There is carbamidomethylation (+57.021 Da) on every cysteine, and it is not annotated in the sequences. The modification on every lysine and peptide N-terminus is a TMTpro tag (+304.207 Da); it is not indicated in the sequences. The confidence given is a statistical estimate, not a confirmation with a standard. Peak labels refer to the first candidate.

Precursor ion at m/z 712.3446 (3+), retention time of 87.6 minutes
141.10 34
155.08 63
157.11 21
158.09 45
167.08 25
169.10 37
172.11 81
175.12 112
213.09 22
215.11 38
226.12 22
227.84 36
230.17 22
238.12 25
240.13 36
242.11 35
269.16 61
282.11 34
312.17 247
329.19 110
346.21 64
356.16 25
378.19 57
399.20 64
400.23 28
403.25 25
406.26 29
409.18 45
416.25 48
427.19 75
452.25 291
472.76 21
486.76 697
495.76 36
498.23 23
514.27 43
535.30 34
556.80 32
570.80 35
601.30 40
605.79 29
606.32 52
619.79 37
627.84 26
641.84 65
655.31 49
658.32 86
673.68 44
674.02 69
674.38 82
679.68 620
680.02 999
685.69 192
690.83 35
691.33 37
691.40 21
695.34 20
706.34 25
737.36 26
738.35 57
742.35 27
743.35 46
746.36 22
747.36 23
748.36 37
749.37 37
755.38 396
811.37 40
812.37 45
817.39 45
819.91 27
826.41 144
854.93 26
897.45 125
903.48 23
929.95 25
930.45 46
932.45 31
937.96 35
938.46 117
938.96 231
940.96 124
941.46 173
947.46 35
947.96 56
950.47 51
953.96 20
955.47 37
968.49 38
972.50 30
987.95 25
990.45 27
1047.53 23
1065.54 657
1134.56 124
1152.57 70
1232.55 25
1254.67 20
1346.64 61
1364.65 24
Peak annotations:
175.12 → y1 +R
329.19 → y3 +PG
400.23 → y4 +A
514.27 → y6 +GG
601.30 → y7 +S
658.32 → y8 +G
755.38 → y9 +P
378.19 → y9++
826.41 → y10 +A
897.45 → y11 +A
968.49 → y12 +A
1065.54 → y13 +P
1232.55 → y14 +S(+79.97)
406.26 → b1 +T
535.30 → b2 +E
691.40 → b3 +R
346.21 → b3++
903.48 → b5 +PD
452.25 → b5++
619.79 → b8++ +S(+79.97)PA
655.31 → b9++ +A
690.83 → b10++ +A
157.11 → y1-H2O
158.09 → y1-NH3
215.11 → y2-NH3
312.17 → y3-NH3
737.36 → y9-H2O
738.35 → y9-NH3
1047.53 → y13-H2O
1134.56 → y14-H3PO4
1346.64 → y16-H3PO4
674.38 → b3-NH3
972.50 → b6-H3PO4
486.76 → b6-H3PO4++
570.80 → b8-H3PO4++
606.32 → b9-H3PO4++
641.84 → b10-H3PO4++
854.93 → b16-H3PO4++
679.68 → parent-H3PO4+++
706.34 → parent-H2O+++
141.10 → internal-PA-CO
155.08 → internal-PG
169.10 → internal-PA
213.09 → internal-PD
226.12 → internal-APG
240.13 → internal-PAA
242.11 → internal-PGS
356.16 → internal-PGSGG
427.19 → internal-PGSGGA
498.23 → internal-ERPD
680.02 → parent-H3PO4+++ M+1
691.33 → b10++ M+1
Best candidate: TERPDS(+79.97)PAAAPGSGGAPGR (near certain, 99%)
PTMs: phosphorylation on S6
Molecular formula: C79[13C]7H141N26[15N]2O33P
Theoretical neutral mass: 2134.0129 Da
From protein: Sal-like protein 3 (SALL3, Q9BXA9)
Taxon: Homo sapiens
Observed mass: 2134.012 Da
Stretches of unproven order: P4-D5, P17-G18

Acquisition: Sample: Homo sapiens. Cleaved with trypsin. The spectra were recorded with HCD fragmentation.